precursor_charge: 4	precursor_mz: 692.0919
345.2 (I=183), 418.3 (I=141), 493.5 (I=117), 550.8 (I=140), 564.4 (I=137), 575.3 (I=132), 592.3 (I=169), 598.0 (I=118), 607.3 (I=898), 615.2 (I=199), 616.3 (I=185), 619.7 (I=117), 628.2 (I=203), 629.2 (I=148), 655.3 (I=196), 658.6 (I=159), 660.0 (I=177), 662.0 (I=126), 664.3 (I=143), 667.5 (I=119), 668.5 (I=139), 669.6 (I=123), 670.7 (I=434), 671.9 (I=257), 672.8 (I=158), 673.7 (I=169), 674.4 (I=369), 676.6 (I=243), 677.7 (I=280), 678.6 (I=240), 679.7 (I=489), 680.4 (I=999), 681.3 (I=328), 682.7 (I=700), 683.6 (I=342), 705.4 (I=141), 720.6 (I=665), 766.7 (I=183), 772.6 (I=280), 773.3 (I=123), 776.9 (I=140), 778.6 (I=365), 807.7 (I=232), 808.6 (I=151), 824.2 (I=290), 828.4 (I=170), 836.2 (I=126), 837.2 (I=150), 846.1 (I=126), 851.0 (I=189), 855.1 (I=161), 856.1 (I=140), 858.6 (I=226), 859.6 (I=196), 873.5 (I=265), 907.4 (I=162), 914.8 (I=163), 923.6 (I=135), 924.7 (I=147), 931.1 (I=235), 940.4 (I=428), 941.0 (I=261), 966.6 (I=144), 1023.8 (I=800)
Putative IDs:
#1 GDFIQNLNVDSDKTVVADNLDM[+15.9949]IGR (good)
Modifications: oxidation on M22
Calculated mass: 2764.3338 Da
Bond coverage: 7 of 24
Peak assignments: 607.3 y5 | 1023.8 b19++ | 720.6 y6 | 778.6 y21+++ | 824.2 b15++ | 873.5 b16++ | 345.2 y3 | 966.6 b18++

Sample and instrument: The study covers Bathymodiolus thermophilus and Bathymodiolus azoricus. Experimental condition: material: gill tissue. The proteins had been digested by trypsin. Fragments were measured at unit resolution, so match them within 0.5 m/z.